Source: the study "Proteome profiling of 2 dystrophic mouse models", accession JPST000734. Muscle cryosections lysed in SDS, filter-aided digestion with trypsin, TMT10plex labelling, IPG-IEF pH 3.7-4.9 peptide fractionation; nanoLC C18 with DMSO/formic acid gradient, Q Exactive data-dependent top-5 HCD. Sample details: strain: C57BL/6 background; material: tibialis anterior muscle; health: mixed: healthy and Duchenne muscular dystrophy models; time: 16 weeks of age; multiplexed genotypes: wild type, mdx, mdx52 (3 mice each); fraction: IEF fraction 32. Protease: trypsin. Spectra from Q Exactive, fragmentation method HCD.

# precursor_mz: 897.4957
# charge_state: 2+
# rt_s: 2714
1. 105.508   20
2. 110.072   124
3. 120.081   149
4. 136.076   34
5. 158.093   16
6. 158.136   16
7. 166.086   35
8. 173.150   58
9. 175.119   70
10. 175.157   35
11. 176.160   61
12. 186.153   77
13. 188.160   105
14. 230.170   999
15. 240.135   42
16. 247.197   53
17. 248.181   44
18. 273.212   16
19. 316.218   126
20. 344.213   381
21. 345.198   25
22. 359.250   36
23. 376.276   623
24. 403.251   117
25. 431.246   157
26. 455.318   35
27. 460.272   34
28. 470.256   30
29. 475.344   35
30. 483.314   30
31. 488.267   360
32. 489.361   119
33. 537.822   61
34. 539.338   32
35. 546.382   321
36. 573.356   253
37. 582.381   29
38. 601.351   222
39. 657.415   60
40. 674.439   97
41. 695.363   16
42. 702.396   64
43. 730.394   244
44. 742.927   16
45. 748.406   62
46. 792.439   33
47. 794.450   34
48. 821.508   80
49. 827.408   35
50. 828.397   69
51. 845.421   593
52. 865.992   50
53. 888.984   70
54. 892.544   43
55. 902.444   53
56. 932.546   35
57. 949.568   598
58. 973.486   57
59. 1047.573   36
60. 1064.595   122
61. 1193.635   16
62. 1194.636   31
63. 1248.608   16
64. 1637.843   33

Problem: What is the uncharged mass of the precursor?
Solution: 1792.977 Da, from (m/z − 1.00728) × 2.

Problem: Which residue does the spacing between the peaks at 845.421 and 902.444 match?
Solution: Between the peaks lies a gap of 57.023, matching glycine (G), for which the residue mass is 57.021.

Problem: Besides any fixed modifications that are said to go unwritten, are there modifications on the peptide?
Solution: Yes. To be listed: a TMT 6/10/11-plex tag on the N-terminus, deamidation on N6 and a TMT 6/10/11-plex tag on K13.

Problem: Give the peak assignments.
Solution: 376.276: y1 +K(+229.16) | 489.361: y2 +L | 546.382: y3 +G | 674.439: y4 +Q | 821.508: y5 +F | 892.544: y6 +A | 949.568: y7 +G | 1064.595: y8 +N(+0.98) | 1193.635: y9 +E | 344.213: b1 +(+229.16)-N | 431.246: b2 +S | 488.267: b3 +G | 601.351: b4 +I | 730.394: b5 +E | 845.421: b6 +N(+0.98) | 902.444: b7 +G | 973.486: b8 +A | 1248.608: b10 +FQ | 359.250: y1-NH3 | 657.415: y4-NH3 | 932.546: y7-NH3 | 1047.573: y8-NH3 | 470.256: b3-H2O | 827.408: b6-H2O | 828.397: b6-NH3 | 316.218: a1 | 403.251: a2 | 460.272: a3 | 573.356: a4 | 702.396: a5 | 888.984: parent-NH3++ | 120.081: Imm-F | 230.170: tag ion

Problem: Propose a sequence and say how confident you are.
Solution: (+229.16)-NSGIEN(+0.98)GAFQGLK(+229.16)
Estimated probability: 99%

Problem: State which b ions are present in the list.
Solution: b1, b2, b3, b4, b5, b6, b7, b8 and b10.